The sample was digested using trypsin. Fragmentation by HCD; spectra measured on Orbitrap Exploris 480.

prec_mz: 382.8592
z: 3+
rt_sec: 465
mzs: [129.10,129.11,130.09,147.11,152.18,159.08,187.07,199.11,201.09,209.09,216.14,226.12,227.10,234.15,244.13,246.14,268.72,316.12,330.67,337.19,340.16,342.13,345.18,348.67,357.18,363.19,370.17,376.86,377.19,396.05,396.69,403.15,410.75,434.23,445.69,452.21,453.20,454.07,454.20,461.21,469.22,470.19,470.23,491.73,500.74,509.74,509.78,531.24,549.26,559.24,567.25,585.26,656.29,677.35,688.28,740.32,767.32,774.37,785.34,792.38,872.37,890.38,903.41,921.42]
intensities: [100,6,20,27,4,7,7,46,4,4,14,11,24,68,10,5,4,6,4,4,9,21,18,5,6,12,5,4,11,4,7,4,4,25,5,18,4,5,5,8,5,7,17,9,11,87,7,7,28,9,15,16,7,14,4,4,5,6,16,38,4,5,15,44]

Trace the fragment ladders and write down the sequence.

The precursor ion at m/z 382.8592 carries charge 3+, so its neutral mass is 1145.556 Da.

y series, read from the C-terminus, beginning at water plus a proton (19.018):
y1 147.11: +128.09 = K
y2 234.15: +87.04 = S
y3 363.19: +129.04 = E
y4 434.23: +71.04 = A
y5 549.26: +115.03 = D
y6 677.35: +128.09 = K
y7 792.38: +115.03 = D
y8 921.42: +129.04 = E
Delta (MH+ - last y): 225.14 = a gap that may be K + P (this step gives no order)

That gives [gap 225.14]EDKDAESK; these steps do not settle the rest.

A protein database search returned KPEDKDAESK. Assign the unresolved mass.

225.14: KP, 225.148 by calculation
The peptide's calculated mass is 1145.556 Da.

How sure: 99%
Ions assigned: 147.11 y1+, 234.15 y2+, 363.19 y3+, 434.23 y4+, 549.26 y5+, 677.35 y6+, 792.38 y7+, 396.69 y7++, 921.42 y8+, 461.21 y8++, 509.74 y9++, 340.16 y9+++, 470.23 b4+, 357.18 b6++, 500.74 b9++, 129.10 y1-H2O+, 130.09 y1-NH3+, 216.14 y2-H2O+, 345.18 y3-H2O+, 531.24 y5-H2O+, 330.67 y6-NH3++, 774.37 y7-H2O+, 903.41 y8-H2O+, 337.19 b3-H2O+, 453.20 b4-NH3+, 227.10 b4-NH3++, 348.67 b6-NH3++, 491.73 b9-H2O++, 376.86 p-H2O+++, 377.19 p-NH3+++, 159.08 int(DA-CO), 187.07 int(DA), 201.09 int(AE), 244.13 int(DK), 316.12 int(DAE), 342.13 int(PED), 585.26 int(PEDKD), 656.29 int(PEDKDA)